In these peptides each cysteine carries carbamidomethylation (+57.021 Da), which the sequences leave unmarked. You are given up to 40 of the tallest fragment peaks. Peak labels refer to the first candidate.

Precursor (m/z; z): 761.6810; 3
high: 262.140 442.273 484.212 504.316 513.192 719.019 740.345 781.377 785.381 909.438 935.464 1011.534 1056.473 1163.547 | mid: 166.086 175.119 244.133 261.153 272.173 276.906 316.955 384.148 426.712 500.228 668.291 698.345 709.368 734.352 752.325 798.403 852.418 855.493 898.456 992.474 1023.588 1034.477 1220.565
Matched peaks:
175.119,y1
272.173,y2
442.273,y4
500.228,y9^2
668.291,b6
781.377,b7
852.418,b8
426.712,b8^2
909.438,b9
1056.473,b10
798.403,y8-64
935.464,y9-64
992.474,b10-64
1220.565,b12-64
740.345,p-64^3
513.192,internal-M(+15.99)PMH
Rank 1: (-17.03)-QREEAALAGM(+15.99)PMHTGM(+15.99)DGLPR
Confidence: 60%
Lower-ranked matches: (-17.03)-QREEAALAGM(+15.99)PM(+15.99)HTGMDGLPR (confidence 25%)
The fragments leave the site open.
Protein match: Pseudouridine synthase (Rmet_2034, Q1LLR3)
Observed mass: 2282.021 Da

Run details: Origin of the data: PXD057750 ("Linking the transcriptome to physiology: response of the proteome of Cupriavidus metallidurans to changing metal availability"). The sample under study is from Cupriavidus metallidurans CH34. Sample details: medium: Tris-buffered mineral salt medium with sodium gluconate. The proteins were cleaved with trypsin. Measured on Orbitrap Exploris 480 (HCD).